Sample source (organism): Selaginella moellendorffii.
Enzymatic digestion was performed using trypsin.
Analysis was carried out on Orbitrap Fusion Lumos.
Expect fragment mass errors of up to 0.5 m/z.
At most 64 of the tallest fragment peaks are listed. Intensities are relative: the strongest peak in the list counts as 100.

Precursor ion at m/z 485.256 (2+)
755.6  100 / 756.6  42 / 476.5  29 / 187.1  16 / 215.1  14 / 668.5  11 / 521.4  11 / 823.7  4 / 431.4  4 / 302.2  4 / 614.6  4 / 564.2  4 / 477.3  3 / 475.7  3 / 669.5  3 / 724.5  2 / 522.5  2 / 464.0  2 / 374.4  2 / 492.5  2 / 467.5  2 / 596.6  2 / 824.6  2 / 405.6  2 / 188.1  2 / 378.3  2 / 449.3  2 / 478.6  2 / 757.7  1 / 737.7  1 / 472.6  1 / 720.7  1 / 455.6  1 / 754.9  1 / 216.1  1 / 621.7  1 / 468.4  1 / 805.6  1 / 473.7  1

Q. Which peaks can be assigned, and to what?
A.
755.6 → y(6)
756.6 → y(6) M+1
476.5 → prec-H2O++
187.1 → a(2)
215.1 → b(2)
668.5 → y(5)
521.4 → y(4)
823.7 → b(7)
431.4 → b(4)-H2O
302.2 → b(3)
669.5 → y(5) M+1
724.5 → b(6)
522.5 → y(4) M+1
374.4 → y(3)
824.6 → b(7) M+1

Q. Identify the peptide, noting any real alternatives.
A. DVSFFQVK
Chance of being right: 99%

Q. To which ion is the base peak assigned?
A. That peak, m/z 755.6, is y(6): the last 6 residues (SFFQVK), charge 1+.

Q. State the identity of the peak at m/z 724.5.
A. m/z 724.5, ion b(6), the first 6 residues (DVSFFQ), charge 1+.

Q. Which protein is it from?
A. oligopeptidase A (SELMODRAFT_439159, D8R0T9), residues 401 to 408; it is shared, with other genes numbering 1.

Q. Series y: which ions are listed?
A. y3, y4, y5 and y6.